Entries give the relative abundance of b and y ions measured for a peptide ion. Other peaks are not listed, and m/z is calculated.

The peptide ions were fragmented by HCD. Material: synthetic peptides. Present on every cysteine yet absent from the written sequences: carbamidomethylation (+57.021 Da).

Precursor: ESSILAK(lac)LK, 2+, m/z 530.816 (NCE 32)
<peaks>
147.113 | 8 <y1+>
217.082 | 6 <b2+>
260.197 | 11 <y2+>
266.179 | 1 <y4++>
304.114 | 5 <b3+>
322.721 | 3 <y5++>
379.263 | 1 <y6++>
417.198 | 3 <b4+>
460.313 | 16 <y3+>
531.350 | 84 <y4+>
601.319 | 1 <b6+>
644.434 | 100 <y5+>
757.518 | 7 <y6+>
844.550 | 10 <y7+>
931.582 | 1 <y8+>
</peaks>

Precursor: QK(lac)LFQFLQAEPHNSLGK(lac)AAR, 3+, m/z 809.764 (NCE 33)
<peaks>
175.119 | 24 <y1+>
246.156 | 3 <y2+>
317.193 | 6 <y3+>
329.182 | 22 <b2+>
442.266 | 8 <b3+>
513.278 | 9 <y9++>
561.804 | 28 <y10++>
574.331 | 9 <y5+>
626.326 | 4 <y11++>
661.844 | 6 <y12++>
725.873 | 6 <y13++>
774.447 | 16 <y7+>
782.416 | 11 <y14++>
855.950 | 14 <y15++>
864.461 | 7 <b6+>
888.490 | 26 <y8+>
993.513 | 18 <y17++>
1025.549 | 9 <y9+>
1050.055 | 8 <y18++>
1122.601 | 100 <y10+>
1251.644 | 19 <y11+>
1322.681 | 26 <y12+>
1450.740 | 13 <y13+>
</peaks>

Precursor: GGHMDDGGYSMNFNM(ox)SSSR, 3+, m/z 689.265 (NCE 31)
<peaks>
115.050 | 46 <b2+>
175.119 | 100 <y1+>
252.109 | 11 <b3+>
262.151 | 3 <y2+>
349.183 | 17 <y3+>
479.706 | 5 <y8++>
498.177 | 6 <b5+>
583.250 | 20 <y5+>
613.203 | 2 <b6+>
685.250 | 23 <b13++>
697.293 | 39 <y6+>
727.246 | 14 <b8+>
844.362 | 11 <y7+>
890.310 | 12 <b9+>
958.405 | 5 <y8+>
977.342 | 11 <b10+>
1089.445 | 5 <y9+>
1108.382 | 1 <b11+>
1176.477 | 2 <y10+>
1369.494 | 3 <b13+>
</peaks>

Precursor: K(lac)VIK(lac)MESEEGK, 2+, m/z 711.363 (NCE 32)
<peaks>
147.113 | 11 <y1+>
204.134 | 28 <y2+>
300.192 | 100 <b2+>
333.177 | 13 <y3+>
413.276 | 37 <b3+>
462.219 | 10 <y4+>
505.229 | 9 <y8++>
549.251 | 28 <y5+>
561.771 | 23 <y9++>
613.392 | 10 <b4+>
678.294 | 29 <y6+>
744.432 | 3 <b5+>
809.335 | 59 <y7+>
873.475 | 1 <b6+>
1009.451 | 86 <y8+>
1089.550 | 1 <b8+>
1122.535 | 89 <y9+>
1221.603 | 9 <y10+>
</peaks>

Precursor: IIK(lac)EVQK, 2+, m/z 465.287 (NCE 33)
<peaks>
147.113 | 18 <y1+>
227.175 | 9 <b2+>
275.171 | 15 <y2+>
352.203 | 2 <y5++>
374.240 | 26 <y3+>
408.745 | 9 <y6++>
427.292 | 7 <b3+>
503.282 | 20 <y4+>
556.334 | 3 <b4+>
703.398 | 100 <y5+>
783.461 | 1 <b6+>
816.483 | 41 <y6+>
</peaks>